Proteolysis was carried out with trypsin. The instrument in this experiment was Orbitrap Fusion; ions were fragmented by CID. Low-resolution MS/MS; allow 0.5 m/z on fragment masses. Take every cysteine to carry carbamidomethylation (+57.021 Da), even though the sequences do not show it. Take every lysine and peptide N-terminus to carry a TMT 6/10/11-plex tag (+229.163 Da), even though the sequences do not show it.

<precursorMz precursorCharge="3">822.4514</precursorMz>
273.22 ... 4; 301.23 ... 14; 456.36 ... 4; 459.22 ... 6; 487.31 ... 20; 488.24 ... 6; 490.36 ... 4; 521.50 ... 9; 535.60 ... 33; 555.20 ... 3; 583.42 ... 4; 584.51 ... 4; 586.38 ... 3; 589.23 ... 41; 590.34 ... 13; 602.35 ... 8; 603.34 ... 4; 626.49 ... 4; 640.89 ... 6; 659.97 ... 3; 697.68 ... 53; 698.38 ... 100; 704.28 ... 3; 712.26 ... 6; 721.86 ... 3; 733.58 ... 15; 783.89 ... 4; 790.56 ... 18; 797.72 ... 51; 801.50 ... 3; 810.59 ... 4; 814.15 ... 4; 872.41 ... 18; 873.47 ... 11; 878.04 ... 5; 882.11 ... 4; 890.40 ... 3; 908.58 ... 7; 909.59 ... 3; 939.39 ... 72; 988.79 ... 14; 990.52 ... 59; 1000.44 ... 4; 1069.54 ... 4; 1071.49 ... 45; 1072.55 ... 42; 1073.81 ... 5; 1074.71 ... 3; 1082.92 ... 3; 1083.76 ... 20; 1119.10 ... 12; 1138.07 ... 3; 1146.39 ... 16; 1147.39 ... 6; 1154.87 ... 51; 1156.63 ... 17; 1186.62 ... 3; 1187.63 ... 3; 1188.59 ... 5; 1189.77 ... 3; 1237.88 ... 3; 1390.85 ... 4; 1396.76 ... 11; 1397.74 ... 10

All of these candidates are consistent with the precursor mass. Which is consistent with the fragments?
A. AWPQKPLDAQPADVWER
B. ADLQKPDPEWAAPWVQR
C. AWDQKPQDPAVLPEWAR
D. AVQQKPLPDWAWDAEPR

Which one? A, AWPQKPLDAQPADVWER. How many b and y ions match? 25 for A, 4 for B, 7 for C and 3 for D.

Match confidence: 0.99
Ion assignments: a1 at 273.22 | b1 at 301.23 | a2 at 459.22 | b2 at 487.31 | b2 iso1 at 488.24 | y3 at 490.36 | b5 2+ at 535.60 | y4 at 589.23 | y4 iso1 at 590.34 | b8 2+ at 698.38 | y5 at 704.28 | b4 at 712.26 | b9 2+ at 733.58 | b10 2+ at 797.72 | y7 at 872.41 | y7 iso1 at 873.47 | b13 2+ at 939.39 | b14 2+ at 988.79 | y15 2+ at 990.52 | y8 at 1000.44 | b5 at 1069.54 | y9 at 1071.49 | b16 2+ at 1146.39 | y10 at 1186.62 | y12 at 1396.76 | y12 iso1 at 1397.74